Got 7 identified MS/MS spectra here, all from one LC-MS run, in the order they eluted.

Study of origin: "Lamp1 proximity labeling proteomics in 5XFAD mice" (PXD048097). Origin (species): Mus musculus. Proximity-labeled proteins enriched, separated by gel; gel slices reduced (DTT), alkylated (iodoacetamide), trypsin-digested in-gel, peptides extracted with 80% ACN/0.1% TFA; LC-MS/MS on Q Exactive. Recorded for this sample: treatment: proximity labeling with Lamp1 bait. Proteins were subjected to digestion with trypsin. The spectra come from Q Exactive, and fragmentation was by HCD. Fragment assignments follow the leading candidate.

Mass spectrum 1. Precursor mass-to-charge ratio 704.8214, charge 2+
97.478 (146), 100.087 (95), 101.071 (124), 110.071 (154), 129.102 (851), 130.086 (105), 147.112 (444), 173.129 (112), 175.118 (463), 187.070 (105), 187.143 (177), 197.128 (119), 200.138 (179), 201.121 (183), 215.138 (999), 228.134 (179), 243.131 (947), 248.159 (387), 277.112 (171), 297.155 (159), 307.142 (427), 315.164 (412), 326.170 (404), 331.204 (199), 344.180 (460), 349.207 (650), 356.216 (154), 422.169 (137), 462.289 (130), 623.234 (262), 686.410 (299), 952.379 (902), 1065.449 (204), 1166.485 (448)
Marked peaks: 101.071 -> immonium Q, 129.102 -> y1-H2O, 130.086 -> y1-NH3, 147.112 -> y1, 173.129 -> internal LS-CO, 201.121 -> internal LS, 215.138 -> a2, 243.131 -> b2, 297.155 -> internal LSN-H2O, 307.142 -> y2, 315.164 -> internal LSN, 326.170 -> b3-H2O, 344.180 -> b3, 422.169 -> y3, 623.234 -> y5, 952.379 -> y8, 1065.449 -> y9
Peptide call: LETLSNQNSDC[Carbamidomethyl]K
Probability: 0.99

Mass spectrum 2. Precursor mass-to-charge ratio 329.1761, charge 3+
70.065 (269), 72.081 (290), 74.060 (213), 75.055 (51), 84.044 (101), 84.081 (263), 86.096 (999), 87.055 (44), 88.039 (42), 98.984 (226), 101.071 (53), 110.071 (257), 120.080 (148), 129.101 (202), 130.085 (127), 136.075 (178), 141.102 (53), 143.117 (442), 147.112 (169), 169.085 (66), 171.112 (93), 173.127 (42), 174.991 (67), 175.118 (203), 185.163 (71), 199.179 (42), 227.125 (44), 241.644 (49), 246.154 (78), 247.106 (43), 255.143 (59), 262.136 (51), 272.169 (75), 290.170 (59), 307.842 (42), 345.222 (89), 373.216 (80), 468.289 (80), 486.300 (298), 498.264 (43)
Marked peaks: 72.081 -> immonium V, 74.060 -> y1²⁺, 84.081 -> immonium K-NH3, 86.096 -> immonium L/I, 87.055 -> immonium N, 88.039 -> immonium D, 110.071 -> immonium H, 129.101 -> y1-H2O, 130.085 -> y1-NH3, 147.112 -> y1, 262.136 -> y2, 307.842 -> precursor-CH4SO³⁺, 498.264 -> y4
Peptide call: M[Oxidation]LNIHVDK
Probability: 0.90

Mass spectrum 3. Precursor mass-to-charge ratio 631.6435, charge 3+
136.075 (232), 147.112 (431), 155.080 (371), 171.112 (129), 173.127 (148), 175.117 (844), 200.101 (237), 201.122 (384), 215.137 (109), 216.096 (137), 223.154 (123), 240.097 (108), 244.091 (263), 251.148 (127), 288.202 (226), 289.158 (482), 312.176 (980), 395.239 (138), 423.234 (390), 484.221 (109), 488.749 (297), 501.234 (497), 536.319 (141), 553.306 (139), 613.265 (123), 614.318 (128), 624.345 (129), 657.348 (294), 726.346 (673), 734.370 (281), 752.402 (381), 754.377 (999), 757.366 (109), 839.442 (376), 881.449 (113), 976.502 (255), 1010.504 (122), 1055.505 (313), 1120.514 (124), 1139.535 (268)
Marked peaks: 175.117 -> y1, 289.158 -> y2, 484.221 -> y4-NH3, 501.234 -> y4, 553.306 -> b5, 624.345 -> b6, 752.402 -> b7, 754.377 -> y7, 881.449 -> b8, 1010.504 -> b9, 1139.535 -> b10
Peptide call: ARPEVAQEEEPGVPDNR
Probability: 0.99
Probably mixed in: VSVHIIEGDHR [z=2] - 312.176 -> y2, 423.234 -> b4, 536.319 -> b5, 613.265 -> y5, 726.346 -> y6

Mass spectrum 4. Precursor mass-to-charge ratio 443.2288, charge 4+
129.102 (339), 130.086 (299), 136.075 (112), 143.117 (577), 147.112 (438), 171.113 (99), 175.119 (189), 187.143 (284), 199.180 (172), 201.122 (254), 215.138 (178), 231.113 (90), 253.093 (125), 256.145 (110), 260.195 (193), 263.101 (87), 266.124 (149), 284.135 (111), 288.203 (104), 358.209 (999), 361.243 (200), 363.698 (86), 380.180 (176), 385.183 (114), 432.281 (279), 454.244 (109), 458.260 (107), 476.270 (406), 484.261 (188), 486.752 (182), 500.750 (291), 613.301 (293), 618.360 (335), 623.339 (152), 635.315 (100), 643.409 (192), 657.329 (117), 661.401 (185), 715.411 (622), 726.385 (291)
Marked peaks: 129.102 -> y1-H2O, 130.086 -> y1-NH3, 147.112 -> y1, 260.195 -> y2, 266.124 -> b3, 361.243 -> y3, 458.260 -> y4-H2O, 476.270 -> y4, 500.750 -> b9²⁺, 623.339 -> y5
Peptide call: AGHQLQHDLFFDTLK
Probability: 0.99
Probably mixed in: GLPWTLAK [z=2] - 171.113 -> b2, 432.281 -> y4, 454.244 -> b4, 618.360 -> y5, 715.411 -> y6

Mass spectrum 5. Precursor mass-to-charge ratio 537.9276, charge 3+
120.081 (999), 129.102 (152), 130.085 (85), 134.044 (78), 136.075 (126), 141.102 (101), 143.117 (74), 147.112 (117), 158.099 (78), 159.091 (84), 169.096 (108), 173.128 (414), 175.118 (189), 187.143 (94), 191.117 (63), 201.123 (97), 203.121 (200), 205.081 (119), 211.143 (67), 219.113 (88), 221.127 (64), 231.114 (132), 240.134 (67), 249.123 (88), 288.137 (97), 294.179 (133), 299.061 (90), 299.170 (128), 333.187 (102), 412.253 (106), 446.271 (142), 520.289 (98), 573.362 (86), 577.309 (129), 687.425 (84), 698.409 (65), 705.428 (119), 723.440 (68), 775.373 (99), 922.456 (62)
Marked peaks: 120.081 -> immonium F, 175.118 -> y1, 203.121 -> a2, 231.114 -> b2, 240.134 -> internal PAA, 288.137 -> b3, 333.187 -> y3, 446.271 -> y4, 577.309 -> y5, 775.373 -> y7-CH4SO
Peptide call: MVGVPAAFDM[Oxidation]MLTGR
Probability: 0.90

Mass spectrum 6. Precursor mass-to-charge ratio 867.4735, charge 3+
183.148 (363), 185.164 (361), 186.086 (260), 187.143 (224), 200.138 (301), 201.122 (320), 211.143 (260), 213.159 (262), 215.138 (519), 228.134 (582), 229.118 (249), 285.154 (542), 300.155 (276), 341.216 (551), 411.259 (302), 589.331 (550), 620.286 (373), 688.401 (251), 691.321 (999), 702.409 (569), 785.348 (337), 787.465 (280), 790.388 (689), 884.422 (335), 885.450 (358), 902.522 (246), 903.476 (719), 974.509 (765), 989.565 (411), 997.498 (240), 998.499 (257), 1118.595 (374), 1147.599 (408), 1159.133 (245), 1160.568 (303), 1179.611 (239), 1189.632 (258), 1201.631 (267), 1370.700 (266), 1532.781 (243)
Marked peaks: 187.143 -> a2, 215.138 -> b2, 300.155 -> internal AEV, 411.259 -> b4-H2O, 589.331 -> y5, 702.409 -> y6, 902.522 -> y8, 989.565 -> y9, 1118.595 -> y10, 1189.632 -> y11
Peptide call: TLTLLAEVVEPGSTAESSLLSVLDR
Probability: 0.90

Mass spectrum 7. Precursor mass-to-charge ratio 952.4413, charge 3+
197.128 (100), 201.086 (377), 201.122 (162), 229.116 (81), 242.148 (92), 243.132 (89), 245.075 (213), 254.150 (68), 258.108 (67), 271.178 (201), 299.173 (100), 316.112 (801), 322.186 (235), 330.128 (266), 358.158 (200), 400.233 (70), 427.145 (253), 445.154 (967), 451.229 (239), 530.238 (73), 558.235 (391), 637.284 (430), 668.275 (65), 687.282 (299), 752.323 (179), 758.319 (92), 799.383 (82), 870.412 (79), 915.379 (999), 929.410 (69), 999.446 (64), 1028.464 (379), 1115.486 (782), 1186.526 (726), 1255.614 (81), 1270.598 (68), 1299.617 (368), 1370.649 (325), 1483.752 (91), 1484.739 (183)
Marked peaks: 201.086 -> b2, 201.122 -> internal SI, 229.116 -> internal DL, 243.132 -> internal LE, 245.075 -> internal ED, 258.108 -> internal QE, 316.112 -> internal AED, 322.186 -> y2, 330.128 -> b3, 358.158 -> internal EDL, 427.145 -> b4-H2O, 445.154 -> b4, 451.229 -> y3, 558.235 -> b5, 637.284 -> y5, 687.282 -> b6, 752.323 -> y6, 758.319 -> b7, 915.379 -> y7, 1028.464 -> y8, 1115.486 -> y9, 1186.526 -> y10, 1299.617 -> y11, 1370.649 -> y12, 1483.752 -> y13
Peptide call: [Acetyl]-SAEDLEAQEDELLALASIYDADEFR
Probability: 0.99